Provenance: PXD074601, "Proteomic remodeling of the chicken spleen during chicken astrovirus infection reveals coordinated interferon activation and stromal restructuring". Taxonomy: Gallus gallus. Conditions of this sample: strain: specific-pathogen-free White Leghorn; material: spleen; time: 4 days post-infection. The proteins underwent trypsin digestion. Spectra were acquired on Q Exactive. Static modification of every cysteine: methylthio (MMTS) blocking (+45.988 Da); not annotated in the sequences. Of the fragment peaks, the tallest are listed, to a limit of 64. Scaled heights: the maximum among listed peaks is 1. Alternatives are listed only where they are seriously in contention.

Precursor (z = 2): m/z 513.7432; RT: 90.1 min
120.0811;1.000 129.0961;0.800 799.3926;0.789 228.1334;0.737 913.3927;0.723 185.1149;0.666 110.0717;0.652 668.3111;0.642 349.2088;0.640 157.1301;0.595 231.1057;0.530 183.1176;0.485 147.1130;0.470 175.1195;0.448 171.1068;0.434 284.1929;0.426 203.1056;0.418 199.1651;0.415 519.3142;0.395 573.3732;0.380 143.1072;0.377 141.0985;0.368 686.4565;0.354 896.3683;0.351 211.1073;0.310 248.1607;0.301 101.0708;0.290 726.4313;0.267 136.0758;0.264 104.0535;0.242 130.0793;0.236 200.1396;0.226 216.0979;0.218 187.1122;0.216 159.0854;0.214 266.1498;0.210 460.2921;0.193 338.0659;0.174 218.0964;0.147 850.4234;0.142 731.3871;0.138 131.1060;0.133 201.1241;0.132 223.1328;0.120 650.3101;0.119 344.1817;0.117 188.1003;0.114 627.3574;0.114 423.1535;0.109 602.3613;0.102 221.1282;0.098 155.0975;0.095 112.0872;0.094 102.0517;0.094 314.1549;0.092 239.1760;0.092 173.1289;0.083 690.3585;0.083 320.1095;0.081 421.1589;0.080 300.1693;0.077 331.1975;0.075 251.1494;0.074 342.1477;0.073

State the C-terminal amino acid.
K, lysine.

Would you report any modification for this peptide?
None to report.

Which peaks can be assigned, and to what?
228.1334 b2; 913.3927 y8; 668.3111 y6; 349.2088 y3; 147.1130 y1; 519.3142 y5; 896.3683 y8-NH3; 211.1073 b2-NH3; 248.1607 y2; 104.0535 immonium M; 200.1396 a2; 338.0659 int. MCG; 320.1095 int. CGL; 421.1589 int. CGLT; 331.1975 y3-H2O; 342.1477 b3-NH3

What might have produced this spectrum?
INMCGLTTK
Conf.: 0.99

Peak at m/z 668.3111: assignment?
Identity of m/z 668.3111: y6 - the last 6 residues (CGLTTK), charge 1+.

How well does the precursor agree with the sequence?
The theoretical value, m/z 513.7427, yields a relative error of +1.0 ppm.

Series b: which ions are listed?
b2.